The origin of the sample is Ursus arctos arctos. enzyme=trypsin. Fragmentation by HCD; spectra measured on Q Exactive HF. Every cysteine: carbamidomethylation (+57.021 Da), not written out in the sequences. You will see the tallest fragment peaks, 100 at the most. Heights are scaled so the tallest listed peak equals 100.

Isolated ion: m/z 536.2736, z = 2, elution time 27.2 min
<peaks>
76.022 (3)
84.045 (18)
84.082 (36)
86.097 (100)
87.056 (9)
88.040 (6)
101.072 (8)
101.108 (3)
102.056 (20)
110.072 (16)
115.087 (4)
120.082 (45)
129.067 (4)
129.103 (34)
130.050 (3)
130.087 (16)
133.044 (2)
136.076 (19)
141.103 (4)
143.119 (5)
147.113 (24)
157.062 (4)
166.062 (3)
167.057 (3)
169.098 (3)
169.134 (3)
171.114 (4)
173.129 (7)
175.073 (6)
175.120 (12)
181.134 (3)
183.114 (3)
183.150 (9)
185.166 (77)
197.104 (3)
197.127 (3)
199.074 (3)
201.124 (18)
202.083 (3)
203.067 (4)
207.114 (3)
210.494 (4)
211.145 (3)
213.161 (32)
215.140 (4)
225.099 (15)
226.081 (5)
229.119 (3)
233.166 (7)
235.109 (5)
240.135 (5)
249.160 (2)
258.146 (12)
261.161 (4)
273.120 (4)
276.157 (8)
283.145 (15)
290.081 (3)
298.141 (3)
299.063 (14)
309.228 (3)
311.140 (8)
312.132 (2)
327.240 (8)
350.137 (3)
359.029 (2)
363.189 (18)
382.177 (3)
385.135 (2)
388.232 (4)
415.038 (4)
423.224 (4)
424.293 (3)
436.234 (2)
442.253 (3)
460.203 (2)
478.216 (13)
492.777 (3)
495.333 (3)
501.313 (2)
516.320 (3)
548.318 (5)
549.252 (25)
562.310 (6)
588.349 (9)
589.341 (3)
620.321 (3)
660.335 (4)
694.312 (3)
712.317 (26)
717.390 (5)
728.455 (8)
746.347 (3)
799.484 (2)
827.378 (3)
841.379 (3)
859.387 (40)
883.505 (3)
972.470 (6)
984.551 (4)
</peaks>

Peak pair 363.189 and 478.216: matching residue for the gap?
A residue mass of 115.027, that of aspartate (D), matches the observed gap of 115.027.

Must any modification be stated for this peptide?
No, nothing to report.

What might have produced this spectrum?
1) VLFYADSEK, 0.99

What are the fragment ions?
86.097 (imm. L/I); 185.166 (a(2)); 120.082 (imm. F); 859.387 (y(7)); 84.082 (imm. K-NH3); 129.103 (y(1)-H2O); 213.161 (b(2)); 712.317 (y(6)); 549.252 (y(5)); 147.113 (y(1)); 102.056 (imm. E); 136.076 (imm. Y); 84.045 (imm. E-H2O); 363.189 (y(3)); 130.087 (y(1)-NH3); 283.145 (int. FY-CO); 478.216 (y(4)); 258.146 (y(2)-H2O); 311.140 (int. FY); 276.157 (y(2)); 233.166 (int. LF-CO); 972.470 (y(8)); 175.073 (int. DS-CO); 88.040 (imm. D); 235.109 (int. YA); 261.161 (int. LF); 203.067 (int. DS); 350.137 (int. YAD); 841.379 (y(7)-H2O); 101.108 (imm. K); 207.114 (int. YA-CO); 694.312 (y(6)-H2O); 382.177 (int. FYA); 460.203 (y(4)-H2O)

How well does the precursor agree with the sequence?
We calculate m/z 536.2715, so the error is +3.9 ppm.

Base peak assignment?
The identity of the m/z 86.097 peak is imm. L/I: the immonium ion of leucine or isoleucine.